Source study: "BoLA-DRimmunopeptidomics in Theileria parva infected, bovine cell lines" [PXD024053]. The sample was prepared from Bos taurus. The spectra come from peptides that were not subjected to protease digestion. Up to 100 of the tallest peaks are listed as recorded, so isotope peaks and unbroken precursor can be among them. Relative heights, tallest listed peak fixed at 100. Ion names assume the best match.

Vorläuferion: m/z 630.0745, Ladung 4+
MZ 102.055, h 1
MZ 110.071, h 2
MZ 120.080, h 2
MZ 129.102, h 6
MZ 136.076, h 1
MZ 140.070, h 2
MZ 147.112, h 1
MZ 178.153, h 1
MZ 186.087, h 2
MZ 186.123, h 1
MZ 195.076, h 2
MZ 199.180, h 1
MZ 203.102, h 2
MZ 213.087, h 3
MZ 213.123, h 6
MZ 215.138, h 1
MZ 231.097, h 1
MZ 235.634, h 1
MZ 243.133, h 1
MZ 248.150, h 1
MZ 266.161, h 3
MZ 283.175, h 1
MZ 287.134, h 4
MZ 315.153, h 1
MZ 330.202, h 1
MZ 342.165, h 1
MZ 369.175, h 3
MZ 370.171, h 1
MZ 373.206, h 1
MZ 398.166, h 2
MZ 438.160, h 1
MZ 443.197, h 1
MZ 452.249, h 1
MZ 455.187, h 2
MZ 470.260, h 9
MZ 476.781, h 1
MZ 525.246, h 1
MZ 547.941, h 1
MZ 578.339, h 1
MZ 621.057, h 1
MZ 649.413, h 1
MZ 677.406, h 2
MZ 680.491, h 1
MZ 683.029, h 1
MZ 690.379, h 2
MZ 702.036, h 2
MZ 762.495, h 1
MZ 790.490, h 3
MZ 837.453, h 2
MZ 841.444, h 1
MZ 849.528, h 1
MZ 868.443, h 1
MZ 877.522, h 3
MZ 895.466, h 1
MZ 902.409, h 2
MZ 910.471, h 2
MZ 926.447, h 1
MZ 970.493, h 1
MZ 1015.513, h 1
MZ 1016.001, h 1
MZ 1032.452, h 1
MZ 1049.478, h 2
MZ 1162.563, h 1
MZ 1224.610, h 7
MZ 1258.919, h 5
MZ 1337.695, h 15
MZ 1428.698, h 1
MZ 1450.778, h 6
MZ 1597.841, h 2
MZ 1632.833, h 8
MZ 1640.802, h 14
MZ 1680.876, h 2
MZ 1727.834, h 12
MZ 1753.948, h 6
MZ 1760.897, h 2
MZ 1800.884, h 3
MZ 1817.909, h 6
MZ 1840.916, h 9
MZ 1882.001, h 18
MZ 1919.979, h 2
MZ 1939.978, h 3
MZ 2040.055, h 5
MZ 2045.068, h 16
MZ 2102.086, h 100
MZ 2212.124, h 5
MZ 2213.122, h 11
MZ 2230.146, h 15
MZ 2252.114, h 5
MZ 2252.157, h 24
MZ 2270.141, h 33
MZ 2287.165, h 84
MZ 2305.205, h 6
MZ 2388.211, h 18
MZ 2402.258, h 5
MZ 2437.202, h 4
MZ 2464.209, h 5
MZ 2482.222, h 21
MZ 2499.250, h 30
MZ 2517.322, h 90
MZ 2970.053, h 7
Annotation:
2102.09 y17
2287.17 y19
2270.14 y19-NH3
1882.00 y15
2388.21 y20
2045.07 y16
1337.70 y11
2230.15 y18
2213.12 y18-NH3
470.26 y4
1224.61 y10
1450.78 y12
1753.95 y14
129.10 y1-H2O
2212.12 y18-H2O
287.13 internal TGQ
213.09 b2-H2O
186.09 internal GQ
110.07 imm. H
398.17 b4-H2O
203.10 a2
455.19 b5-H2O
1597.84 y13
902.41 b8-H2O
1049.48 b9-H2O
120.08 imm. F
231.10 b2
136.08 imm. Y
235.63 y4^2
102.06 a1
373.21 y3
1016.00 b17-NH3^2
147.11 y1
1162.56 b10-H2O
525.25 b9-H2O^2
452.25 y4-H2O
Suggested sequence: ETGQGYQRFLLYNRSPHPPEK
Confidence in the match: confident, 99%
Formula: C113H169N33O33
Cleavages seen: 14 of 20
Protein match: Apolipoprotein M (APOM, F1MYX2)
Position in protein: 164-184
Stretches of unproven order: Y12-H17, P19-E20
Looks chimeric with: HKPSKVLSPEYLWDDRKPQPP (4+, m/z 630.09): y2 213.12, b2 266.16, b5 578.34, b6 677.41, b7 790.49, y7 837.45, b8 877.52, y13 1640.80, b14 1680.88, y14 1727.83, y15 1840.92, y16 1939.98, y19 2252.16, b19 2305.21, b20 2402.26